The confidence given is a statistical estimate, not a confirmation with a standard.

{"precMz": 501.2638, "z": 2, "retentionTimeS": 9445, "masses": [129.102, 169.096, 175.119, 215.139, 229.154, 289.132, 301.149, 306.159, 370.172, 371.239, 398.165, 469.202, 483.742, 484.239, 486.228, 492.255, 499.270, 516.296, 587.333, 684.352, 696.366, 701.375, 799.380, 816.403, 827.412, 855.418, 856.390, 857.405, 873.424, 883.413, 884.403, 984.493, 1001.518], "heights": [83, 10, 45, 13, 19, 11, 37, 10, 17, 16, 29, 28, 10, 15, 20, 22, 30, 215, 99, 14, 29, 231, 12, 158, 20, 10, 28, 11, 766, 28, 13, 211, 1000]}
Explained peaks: 1001.518 p, 873.424 y8, 701.375 y6, 516.296 y4, 816.403 y7, 587.333 y5, 175.119 y1, 301.149 b3, 499.270 y4-17, 696.366 b7, 398.165 b4-17, 469.202 b5-17, 856.390 y8-17, 492.255 p-18(2+), 486.228 b5, 827.412 b8, 684.352 y6-17, 799.380 y7-17, 289.132 y2-17, 306.159 y2, 169.096 b2-17, 855.418 y8-18
Peptide candidates: {"KGDNAPLMR": "secure"}
Mods: none
Formula: C41H72N14O13S
Monoisotopic mass: 1000.5124 Da
Share of listed intensity explained: 87%
Bond coverage: 7 of 8
Order taken from the database: P6-L7

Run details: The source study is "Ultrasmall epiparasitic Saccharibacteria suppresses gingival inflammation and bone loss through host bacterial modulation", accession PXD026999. The biological material was derived from Schaalia odontolytica. Conditions of this sample: material: cell wall; medium: brain heart infusion (BHI) broth; time: 24 h growth; extract: mutanolysin-released cell wall proteins. Proteins were cut into peptides with trypsin. The data come from Orbitrap Fusion.